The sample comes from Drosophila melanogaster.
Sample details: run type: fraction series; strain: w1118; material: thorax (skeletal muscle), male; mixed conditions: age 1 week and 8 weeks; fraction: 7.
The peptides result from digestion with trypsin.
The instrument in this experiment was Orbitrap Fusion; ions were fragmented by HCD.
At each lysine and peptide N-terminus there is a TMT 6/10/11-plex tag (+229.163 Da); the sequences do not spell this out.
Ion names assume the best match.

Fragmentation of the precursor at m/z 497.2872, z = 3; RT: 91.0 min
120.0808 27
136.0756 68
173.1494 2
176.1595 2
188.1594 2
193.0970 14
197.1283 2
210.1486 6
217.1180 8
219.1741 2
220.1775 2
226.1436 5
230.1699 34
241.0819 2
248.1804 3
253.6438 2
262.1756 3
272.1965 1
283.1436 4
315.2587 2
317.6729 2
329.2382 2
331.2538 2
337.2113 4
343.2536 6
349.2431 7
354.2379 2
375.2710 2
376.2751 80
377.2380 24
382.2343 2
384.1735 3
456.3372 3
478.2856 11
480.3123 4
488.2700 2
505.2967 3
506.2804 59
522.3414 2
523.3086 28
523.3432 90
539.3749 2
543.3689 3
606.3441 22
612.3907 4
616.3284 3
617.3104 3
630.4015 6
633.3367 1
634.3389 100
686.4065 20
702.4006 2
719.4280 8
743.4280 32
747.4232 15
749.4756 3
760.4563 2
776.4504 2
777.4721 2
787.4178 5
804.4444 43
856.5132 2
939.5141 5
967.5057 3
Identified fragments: 376.28 y1 +K | 523.34 y2 +F | 262.18 y2 2+ | 686.41 y3 +Y | 743.43 y4 +G | 856.51 y5 +L | 377.24 b1 +F | 506.28 b2 +E | 634.34 b3 +Q | 747.42 b4 +L | 804.44 b5 +G | 967.51 b6 +Y | 488.27 b2-H2O | 616.33 b3-H2O | 617.31 b3-NH3 | 787.42 b5-NH3 | 349.24 a1 | 478.29 a2 | 606.34 a3 | 719.43 a4 | 776.45 a5 | 939.51 a6 | 120.08 imm. F | 136.08 imm. Y | 230.17 whole tag
Candidate peptides:
1. FEQLGYFK [99%]
Mods: only the fixed ones | Theoretical neutral mass: 1488.8382 Da | Cleavages seen: 7 of 7 | From protein: RE66124p (CG13657, Q8SZQ8) | Observed mass: 1488.840 Da | Order taken from the database: none